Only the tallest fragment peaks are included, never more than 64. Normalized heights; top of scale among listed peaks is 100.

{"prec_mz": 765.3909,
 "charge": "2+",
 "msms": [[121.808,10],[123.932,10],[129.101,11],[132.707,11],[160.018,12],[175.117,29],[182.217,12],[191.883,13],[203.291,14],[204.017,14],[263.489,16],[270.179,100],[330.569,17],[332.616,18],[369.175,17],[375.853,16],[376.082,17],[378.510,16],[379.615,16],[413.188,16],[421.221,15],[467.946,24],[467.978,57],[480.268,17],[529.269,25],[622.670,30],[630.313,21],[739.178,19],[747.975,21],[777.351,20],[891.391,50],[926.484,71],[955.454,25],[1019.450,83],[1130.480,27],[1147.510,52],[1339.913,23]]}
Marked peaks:
129.10	a2
175.12	y1
270.18	b3
529.27	y4
630.31	y5
777.35	y6
891.39	y7
955.45	y8-CH4SO
1019.45	y8
1130.48	y9-NH3
1147.51	y9
Peptide call: VGLIQQNM[+15.9949]TPEQR
Certainty: very high
PTMs: oxidation on M8
Elemental formula: C63H108N20O22S
Calculated monoisotopic mass: 1528.7668 Da
Mass error: +0.3 ppm
Backbone bonds with an ion: 8 of 12
Measured neutral mass: 1528.767 Da
Order not shown by the fragments: V1-L3, P10-Q12

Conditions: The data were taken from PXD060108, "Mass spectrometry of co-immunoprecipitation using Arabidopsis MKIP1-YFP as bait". The biological source of the sample is Arabidopsis thaliana. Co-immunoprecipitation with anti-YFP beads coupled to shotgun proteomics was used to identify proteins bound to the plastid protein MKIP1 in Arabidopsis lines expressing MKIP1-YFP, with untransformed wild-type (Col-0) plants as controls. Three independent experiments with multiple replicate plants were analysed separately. Sample conditions: strain: Col-0; extract: anti-YFP co-immunoprecipitate. The proteins were cleaved with trypsin. Acquired on Q Exactive. Fragments with a clear isotope pattern were recalculated as singly charged ions.